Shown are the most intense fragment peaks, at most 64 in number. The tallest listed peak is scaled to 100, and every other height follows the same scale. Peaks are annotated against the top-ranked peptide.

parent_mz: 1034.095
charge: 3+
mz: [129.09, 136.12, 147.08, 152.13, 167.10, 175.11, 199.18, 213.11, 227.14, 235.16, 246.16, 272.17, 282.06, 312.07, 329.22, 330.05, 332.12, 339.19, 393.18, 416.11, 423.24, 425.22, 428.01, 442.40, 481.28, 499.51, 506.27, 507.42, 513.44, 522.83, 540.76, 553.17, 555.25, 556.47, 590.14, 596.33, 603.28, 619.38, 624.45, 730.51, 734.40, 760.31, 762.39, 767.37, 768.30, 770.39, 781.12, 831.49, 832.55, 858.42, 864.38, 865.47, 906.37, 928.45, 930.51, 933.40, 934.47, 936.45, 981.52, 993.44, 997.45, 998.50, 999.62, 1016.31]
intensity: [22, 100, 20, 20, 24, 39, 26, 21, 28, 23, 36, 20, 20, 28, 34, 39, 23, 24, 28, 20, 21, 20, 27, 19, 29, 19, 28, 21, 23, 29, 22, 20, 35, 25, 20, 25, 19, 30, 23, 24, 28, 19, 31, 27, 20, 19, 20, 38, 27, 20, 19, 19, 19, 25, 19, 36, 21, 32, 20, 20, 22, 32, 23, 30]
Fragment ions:
mz,ion
175.11,y(1) +R
246.16,y(2) +A
393.18,y(3) +M[+15.9949]
506.27,y(4) +L
619.38,y(5) +L
734.40,y(6) +D
831.49,y(7) +P
998.50,y(8) +S[+79.9663]
481.28,b(4)
762.39,b(7) +PLA
906.37,b(9) +GS
993.44,b(10) +S
540.76,b(11)^2+ +S
997.45,y(9)-98
999.62,y(8) isotope
What it could be:
  DMPHPLAGSSSEEAVGGDST[+79.9663]PS[+79.9663]PDLLM[+15.9949]AR	0.50
  DMPHPLAGSSSEEAVGGDS[+79.9663]TPS[+79.9663]PDLLM[+15.9949]AR	0.20
  DMPHPLAGSSS[+79.9663]EEAVGGDSTPS[+79.9663]PDLLM[+15.9949]AR	0.15
  other	0.15
The site of the modification is ambiguous.
From protein: Sorting nexin-30 (Snx30, Q8CE50) | Precursor neutral mass: 3099.263 Da

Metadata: The biological source of the sample is Mus musculus. Run on Orbitrap Fusion Lumos. Fragments were measured at unit resolution, so match them within 0.5 m/z.